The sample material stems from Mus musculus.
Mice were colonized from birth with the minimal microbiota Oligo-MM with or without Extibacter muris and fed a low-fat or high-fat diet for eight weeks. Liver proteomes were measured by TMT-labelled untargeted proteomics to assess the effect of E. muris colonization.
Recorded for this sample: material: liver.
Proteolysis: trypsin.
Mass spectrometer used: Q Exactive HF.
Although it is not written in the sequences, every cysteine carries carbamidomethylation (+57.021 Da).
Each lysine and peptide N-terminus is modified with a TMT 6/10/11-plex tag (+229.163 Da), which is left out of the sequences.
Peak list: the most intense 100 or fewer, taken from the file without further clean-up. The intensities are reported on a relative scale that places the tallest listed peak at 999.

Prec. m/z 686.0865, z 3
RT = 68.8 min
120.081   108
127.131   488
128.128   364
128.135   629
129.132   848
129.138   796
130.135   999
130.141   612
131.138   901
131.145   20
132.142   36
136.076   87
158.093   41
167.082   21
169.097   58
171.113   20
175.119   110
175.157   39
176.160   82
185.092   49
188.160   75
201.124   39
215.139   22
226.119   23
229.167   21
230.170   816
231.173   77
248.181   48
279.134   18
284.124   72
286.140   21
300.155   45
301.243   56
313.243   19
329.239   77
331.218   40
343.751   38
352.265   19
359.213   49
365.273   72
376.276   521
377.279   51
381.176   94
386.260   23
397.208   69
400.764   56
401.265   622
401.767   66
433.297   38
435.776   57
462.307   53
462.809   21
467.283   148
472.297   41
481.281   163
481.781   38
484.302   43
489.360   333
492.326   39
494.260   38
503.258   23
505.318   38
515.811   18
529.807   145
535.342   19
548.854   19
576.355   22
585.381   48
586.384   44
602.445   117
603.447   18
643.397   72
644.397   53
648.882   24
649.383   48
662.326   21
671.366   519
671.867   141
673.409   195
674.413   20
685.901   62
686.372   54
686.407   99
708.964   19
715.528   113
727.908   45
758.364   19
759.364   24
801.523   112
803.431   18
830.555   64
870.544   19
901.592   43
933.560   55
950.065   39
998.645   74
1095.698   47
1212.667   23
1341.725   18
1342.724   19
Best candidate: VKDCPPADLIIK (99%)
Mods: only the fixed ones
Theoretical neutral mass: 2055.2371 Da
Precursor mass error: +0.3 ppm
Matched intensity: 80%
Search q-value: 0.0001
Protein: Glutathione S-transferase theta-1 (Gstt1, Q64471)
Species: Mus musculus
Observed mass: 2055.238 Da
Order taken from the database: none
Peak annotations: reporter = 127.131, reporter = 128.128, reporter = 128.135, reporter = 129.132, reporter = 129.138, reporter = 130.135, reporter = 130.141, reporter = 131.138, reporter = 131.145, reporter+i = 132.142, int. PA = 169.097, whole tag = 230.170, whole tag+i = 231.173, int. PAD = 284.124, int. ADL = 300.155, a1 = 301.243, b1 = 329.239, b2²⁺ = 343.751, y1 = 376.276, y1+i = 377.279, int. PPAD = 381.176, int. PADL = 397.208, b3²⁺ = 401.265, b3²⁺+i = 401.767, b4²⁺ = 481.281, b4²⁺+i = 481.781, y2 = 489.360, int. PPADL = 494.260, b5²⁺ = 529.807, y3 = 602.445, y3+i = 603.447, b8²⁺ = 671.366, b8²⁺+i = 671.867, y4 = 715.528, b9²⁺ = 727.908, b3 = 801.523, y5 = 830.555, y6 = 901.592, y7 = 998.645, y8 = 1095.698, b8 = 1341.725, b8+i = 1342.724